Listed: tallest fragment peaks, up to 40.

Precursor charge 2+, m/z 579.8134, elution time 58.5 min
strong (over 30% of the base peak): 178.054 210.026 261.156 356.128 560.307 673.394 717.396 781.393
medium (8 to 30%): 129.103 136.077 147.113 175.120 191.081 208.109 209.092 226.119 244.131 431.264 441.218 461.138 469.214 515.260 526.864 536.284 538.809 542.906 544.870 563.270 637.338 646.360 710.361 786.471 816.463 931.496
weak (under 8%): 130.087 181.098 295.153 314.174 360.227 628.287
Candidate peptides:
  QPM(+15.99)LLEAVNK | 99%
Formula: C50H87N13O16S
Mass error: +0.7 ppm
Explained intensity: 54%
Protein: Peroxisomal biogenesis factor 11 (CHLRE_06g263300v5, A0A2K3DMT5)
Residues: 80-89
Species: Chlamydomonas reinhardtii
Residues the ladder does not order: Q1-P2
Annotation:
129.103 y1-H2O+
130.087 y1-NH3+
147.113 y1+
208.109 b2-H2O+
209.092 b2-NH3+
226.119 b2+
244.131 y2-NH3+
261.156 y2+
314.174 internal-LEA
356.128 b3-NH3+
360.227 y3+
431.264 y4+
469.214 b4-NH3+
560.307 y5+
673.394 y6+
710.361 b6-H2O+
781.393 b7-H2O+
786.471 y7+

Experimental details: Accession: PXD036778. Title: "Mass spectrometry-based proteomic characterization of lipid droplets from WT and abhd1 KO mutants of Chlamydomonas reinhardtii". Species of origin: Chlamydomonas reinhardtii. The sample: material: isolated lipid droplets; treatment: nitrogen starvation; genotype: wild type. Digested with trypsin. The data come from Q Exactive HF.